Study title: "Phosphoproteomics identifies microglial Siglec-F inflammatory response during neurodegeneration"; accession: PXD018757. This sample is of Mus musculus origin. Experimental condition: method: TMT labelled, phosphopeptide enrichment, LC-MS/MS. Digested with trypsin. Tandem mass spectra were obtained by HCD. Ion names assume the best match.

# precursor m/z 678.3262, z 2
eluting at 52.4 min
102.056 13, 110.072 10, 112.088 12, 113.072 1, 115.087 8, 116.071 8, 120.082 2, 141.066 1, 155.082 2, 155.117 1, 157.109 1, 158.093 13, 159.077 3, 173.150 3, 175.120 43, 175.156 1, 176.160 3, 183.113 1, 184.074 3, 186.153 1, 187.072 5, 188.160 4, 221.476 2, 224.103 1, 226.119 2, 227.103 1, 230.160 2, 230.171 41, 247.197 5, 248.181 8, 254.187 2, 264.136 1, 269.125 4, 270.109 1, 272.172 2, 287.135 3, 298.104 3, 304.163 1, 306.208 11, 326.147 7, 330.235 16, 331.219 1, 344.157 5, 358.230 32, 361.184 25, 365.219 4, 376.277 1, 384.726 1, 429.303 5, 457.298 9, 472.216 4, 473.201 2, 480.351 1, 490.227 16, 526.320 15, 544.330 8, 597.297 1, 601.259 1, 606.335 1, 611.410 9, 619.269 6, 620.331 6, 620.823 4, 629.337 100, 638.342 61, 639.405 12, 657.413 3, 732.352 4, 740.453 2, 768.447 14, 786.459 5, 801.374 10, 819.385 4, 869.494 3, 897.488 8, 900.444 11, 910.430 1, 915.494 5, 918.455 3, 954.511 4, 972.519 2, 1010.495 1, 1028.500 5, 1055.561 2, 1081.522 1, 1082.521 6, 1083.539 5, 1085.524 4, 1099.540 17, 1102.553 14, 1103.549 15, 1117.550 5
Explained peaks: 102.056 = immonium E; 112.088 = immonium R-NH3; 157.109 = y1-H2O; 158.093 = y1-NH3; 159.077 = EG-CO internal; 175.120 = y1; 187.072 = EG internal; 230.171 = tag ion; 287.135 = y2-NH3; 304.163 = y2; 330.235 = a1; 344.157 = y3-NH3; 358.230 = b1; 361.184 = y3; 429.303 = a2; 457.298 = b2; 472.216 = y4-H2O; 473.201 = y4-NH3; 490.227 = y4; 526.320 = b3-H3PO4; 601.259 = y5-H2O; 619.269 = y5; 629.337 = prec-H3PO4++; 639.405 = b4-H3PO4; 732.352 = y6; 768.447 = b5-H3PO4; 801.374 = y7-H3PO4; 897.488 = b6-H3PO4; 900.444 = y8-H3PO4; 954.511 = b7-H3PO4
Proposed peptides:
* (tmt)-QVS(ph)IEEGER (0.99)
Modifications: a TMT 6/10/11-plex tag on the N-terminus and phosphorylation on S3
Calculated mass: 1354.6333 Da
Cleavages seen: 8 of 8
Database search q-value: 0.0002
Species: Mus musculus
Neutral mass: 1354.638 Da
Residues whose order the peaks leave open: none